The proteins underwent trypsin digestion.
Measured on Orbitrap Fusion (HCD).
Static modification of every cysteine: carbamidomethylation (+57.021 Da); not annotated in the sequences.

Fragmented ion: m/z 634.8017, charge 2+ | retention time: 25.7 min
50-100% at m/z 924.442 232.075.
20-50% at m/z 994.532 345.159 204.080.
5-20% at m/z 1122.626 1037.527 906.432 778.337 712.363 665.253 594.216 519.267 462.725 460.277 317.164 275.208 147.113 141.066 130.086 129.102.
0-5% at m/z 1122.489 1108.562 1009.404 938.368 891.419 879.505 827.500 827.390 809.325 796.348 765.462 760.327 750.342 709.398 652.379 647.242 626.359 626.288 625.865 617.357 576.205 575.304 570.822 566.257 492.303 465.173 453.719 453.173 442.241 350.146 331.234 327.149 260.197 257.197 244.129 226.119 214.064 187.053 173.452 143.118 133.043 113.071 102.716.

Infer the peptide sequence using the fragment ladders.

The neutral mass calculated from the precursor m/z 634.8017 and charge 2+ is 1267.589 Da.

For the y series, read from the C-terminus and start from water plus a proton (19.018):
y1 147.113: +128.095 = K
y2 260.197: +113.084 = L/I
y3 331.234: +71.037 = A
y4 460.277: +129.043 = E
y5 575.304: +115.027 = D
y6 712.363: +137.059 = H
y7 827.390: +115.027 = D
y8 924.442: +97.052 = P
y9 1037.527: +113.085 = L/I
y10 1108.562: +71.035 = A
Delta mass, final y ion to intact peptide (MH+): 160.03 = C(+57.02)

b series | from N-terminus | start H+ (1.007):
b2 232.075: +231.068 = possibly A + C(+57.02)
b3 345.159: +113.084 = L/I
b? 809.325: +464.166 = a gap, not read here
b? 938.368: +129.043 = E
b? 1009.404: +71.036 = A
b? 1122.489: +113.085 = L/I
Gap from the last b ion to MH+ - H2O: 128.10 = K

The matching peptide is CAIPDHDEALK; 1267.587 Da is its calculated mass. Note that the steps do not separate L from I.

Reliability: 0.99
Peak identities:
129.102 y1-H2O
130.086 y1-NH3
133.043 a1
147.113 y1
204.080 a2
214.064 b2-H2O
232.075 b2
260.197 y2
317.164 a3
327.149 b3-H2O
331.234 y3
345.159 b3
350.146 PDH internal
453.173 HDEA internal
453.719 y8-H2O²⁺
460.277 y4
462.725 y8²⁺
465.173 PDHD internal
519.267 y9²⁺
575.304 y5
594.216 PDHDE internal
626.288 parent-NH3²⁺
665.253 PDHDEA internal
712.363 y6
809.325 b7
827.390 y7
906.432 y8-H2O
924.442 y8
938.368 b8
1009.404 b9
1037.527 y9
1108.562 y10
1122.489 b10